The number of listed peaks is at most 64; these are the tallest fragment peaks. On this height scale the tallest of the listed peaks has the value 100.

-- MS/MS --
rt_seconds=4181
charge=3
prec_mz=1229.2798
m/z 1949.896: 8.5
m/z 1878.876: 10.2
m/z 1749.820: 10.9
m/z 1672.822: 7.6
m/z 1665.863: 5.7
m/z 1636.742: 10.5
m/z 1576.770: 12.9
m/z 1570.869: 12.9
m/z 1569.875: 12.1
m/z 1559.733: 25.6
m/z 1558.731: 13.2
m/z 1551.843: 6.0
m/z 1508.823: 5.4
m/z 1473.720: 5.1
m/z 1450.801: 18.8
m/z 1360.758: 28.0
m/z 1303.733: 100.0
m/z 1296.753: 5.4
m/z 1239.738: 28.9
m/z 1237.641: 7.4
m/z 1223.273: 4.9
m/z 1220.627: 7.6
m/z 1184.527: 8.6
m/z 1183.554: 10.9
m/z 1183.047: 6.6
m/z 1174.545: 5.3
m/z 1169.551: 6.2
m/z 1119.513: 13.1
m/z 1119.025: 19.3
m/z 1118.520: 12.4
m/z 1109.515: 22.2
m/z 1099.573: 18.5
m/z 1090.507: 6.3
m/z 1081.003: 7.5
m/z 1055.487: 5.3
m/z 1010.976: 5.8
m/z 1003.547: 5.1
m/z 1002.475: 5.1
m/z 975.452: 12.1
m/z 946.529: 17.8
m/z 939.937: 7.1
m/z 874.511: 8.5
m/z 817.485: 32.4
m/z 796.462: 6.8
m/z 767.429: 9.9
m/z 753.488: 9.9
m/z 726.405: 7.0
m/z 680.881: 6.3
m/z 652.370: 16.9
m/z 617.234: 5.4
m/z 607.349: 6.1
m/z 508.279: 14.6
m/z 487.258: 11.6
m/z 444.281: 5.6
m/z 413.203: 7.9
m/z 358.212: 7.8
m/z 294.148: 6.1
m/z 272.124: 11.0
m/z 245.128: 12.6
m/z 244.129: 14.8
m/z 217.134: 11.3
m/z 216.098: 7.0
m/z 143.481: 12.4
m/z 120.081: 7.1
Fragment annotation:
120.081: imm(F)
216.098: internal-NT
217.134: internal-FP-CO
244.129: a2
245.128: internal-FP
272.124: b2
294.148: y2
358.212: internal-PFI
444.281: y4-CH4SO
487.258: internal-PFIE
508.279: y4
607.349: y5
617.234: b5
652.370: y11++
753.488: y7-CH4SO
767.429: y13-H2O++
817.485: y7
939.937: b16++
946.529: y8
975.452: b17++
1010.976: b18++
1109.515: b20-H2O++
1118.520: b20++
1119.025: b20++ isotope
1183.047: b21-H2O++
1183.554: b21-H2O++ isotope
1223.273: parent-H2O+++
1239.738: y11-CH4SO
1303.733: y11
1450.801: y12
1551.843: y13
1636.742: b14
1749.820: b15
1878.876: b16
1949.896: b17
Best hit: D[Carbamidomethyl]VANC[Carbamidomethyl]LFTALSHSYLEAANTFPFIEPLVTLM[Oxidation]K
Confidence: 0.35

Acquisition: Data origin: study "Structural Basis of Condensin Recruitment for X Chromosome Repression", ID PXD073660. The sample was taken from Caenorhabditis elegans. Sample conditions: treatment: BS3 cross-linking; dose: 0.5 mM BS3; extract: in-gel trypsin digest of cross-linked bands. Proteins were proteolysed with trypsin. Which instrument? Orbitrap Ascend.